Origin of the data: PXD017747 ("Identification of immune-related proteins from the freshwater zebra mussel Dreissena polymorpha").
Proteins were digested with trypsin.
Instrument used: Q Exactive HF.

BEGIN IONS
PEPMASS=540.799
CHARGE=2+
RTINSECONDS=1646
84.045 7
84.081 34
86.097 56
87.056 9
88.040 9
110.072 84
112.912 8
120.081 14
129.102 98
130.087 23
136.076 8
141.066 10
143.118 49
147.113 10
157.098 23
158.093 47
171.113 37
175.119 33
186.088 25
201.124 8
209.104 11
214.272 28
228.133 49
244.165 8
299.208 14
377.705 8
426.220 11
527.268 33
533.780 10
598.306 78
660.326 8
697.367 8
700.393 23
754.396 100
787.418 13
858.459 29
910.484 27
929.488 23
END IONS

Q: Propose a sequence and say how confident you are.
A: GLGVGVATGHGR (99%)

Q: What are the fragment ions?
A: {"86.10": "Imm-L/I", "110.07": "Imm-H", "129.10": "GV-CO internal", "143.12": "a(2)", "157.10": "GV internal", "158.09": "y(1)-NH3", "171.11": "b(2)", "175.12": "y(1)", "228.13": "b(3)", "377.71": "y(8)++", "426.22": "y(4)", "527.27": "y(5)", "598.31": "y(6)", "697.37": "y(7)", "754.40": "y(8)", "910.48": "y(10)"}

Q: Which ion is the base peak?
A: The m/z 754.396 peak is y(8), meaning the last 8 residues (GVATGHGR), charge 1+.

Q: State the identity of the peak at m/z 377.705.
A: The peak at m/z 377.705 is y(8)++: the last 8 residues (GVATGHGR), charge 2+.

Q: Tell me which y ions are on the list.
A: y1, y4, y5, y6, y7, y8 and y10.